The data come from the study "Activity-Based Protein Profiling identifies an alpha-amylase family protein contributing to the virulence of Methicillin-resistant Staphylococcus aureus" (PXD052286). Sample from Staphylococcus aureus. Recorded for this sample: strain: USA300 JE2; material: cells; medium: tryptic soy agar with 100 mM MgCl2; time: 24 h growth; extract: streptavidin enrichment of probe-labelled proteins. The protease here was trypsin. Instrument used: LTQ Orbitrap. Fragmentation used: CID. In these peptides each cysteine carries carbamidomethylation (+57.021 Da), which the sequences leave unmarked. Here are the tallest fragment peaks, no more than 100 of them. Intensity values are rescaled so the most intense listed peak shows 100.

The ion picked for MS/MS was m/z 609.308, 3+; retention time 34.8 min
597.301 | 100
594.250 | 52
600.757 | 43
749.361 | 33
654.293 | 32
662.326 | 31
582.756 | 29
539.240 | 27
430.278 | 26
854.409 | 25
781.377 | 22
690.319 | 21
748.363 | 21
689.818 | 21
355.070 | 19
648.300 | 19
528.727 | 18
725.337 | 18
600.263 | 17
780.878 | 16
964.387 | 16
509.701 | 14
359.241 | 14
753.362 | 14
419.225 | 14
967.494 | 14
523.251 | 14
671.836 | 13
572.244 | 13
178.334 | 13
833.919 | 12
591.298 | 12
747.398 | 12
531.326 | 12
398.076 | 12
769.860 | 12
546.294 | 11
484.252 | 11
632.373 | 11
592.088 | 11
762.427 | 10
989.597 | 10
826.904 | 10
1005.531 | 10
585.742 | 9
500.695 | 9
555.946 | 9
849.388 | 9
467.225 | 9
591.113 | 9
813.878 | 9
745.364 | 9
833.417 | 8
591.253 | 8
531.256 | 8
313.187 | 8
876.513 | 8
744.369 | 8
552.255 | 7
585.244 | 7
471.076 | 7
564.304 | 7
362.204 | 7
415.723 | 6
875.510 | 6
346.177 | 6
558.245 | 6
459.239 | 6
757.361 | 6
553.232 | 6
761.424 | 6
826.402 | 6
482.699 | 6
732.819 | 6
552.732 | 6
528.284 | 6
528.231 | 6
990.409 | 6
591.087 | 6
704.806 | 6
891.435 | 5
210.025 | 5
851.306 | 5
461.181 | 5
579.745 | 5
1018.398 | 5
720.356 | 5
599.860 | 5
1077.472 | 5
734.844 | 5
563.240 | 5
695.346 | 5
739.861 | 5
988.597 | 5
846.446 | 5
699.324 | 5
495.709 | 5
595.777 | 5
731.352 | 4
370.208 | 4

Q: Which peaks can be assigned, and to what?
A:
359.241 → y(3)
430.278 → y(4)
531.326 → y(5)
632.373 → y(6)
747.398 → y(7)
671.836 → y(12) 2+
757.361 → y(14) 2+
313.187 → b(4)
370.208 → b(5)
484.252 → b(6)
744.369 → b(8)
891.435 → b(9)
415.723 → y(8)-H2O 2+
459.239 → y(9)-H2O 2+
748.363 → y(14)-H2O 2+
833.417 → y(16)-H2O 2+
467.225 → b(6)-NH3
833.919 → y(16)-H2O 2+ isotope

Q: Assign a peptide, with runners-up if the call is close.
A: AAGIGNPYFSTDTTAALR
Confidence: almost certain

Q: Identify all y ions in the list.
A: y3, y4, y5, y6, y7, y12 and y14.

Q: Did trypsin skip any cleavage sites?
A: The peptide contains none.

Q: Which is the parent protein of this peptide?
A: Uridylate kinase (pyrH, P65935), residues 133 to 150.

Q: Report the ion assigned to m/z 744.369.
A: m/z 744.369 is assigned as b(8), that is, the first 8 residues (AAGIGNPY), charge 1+.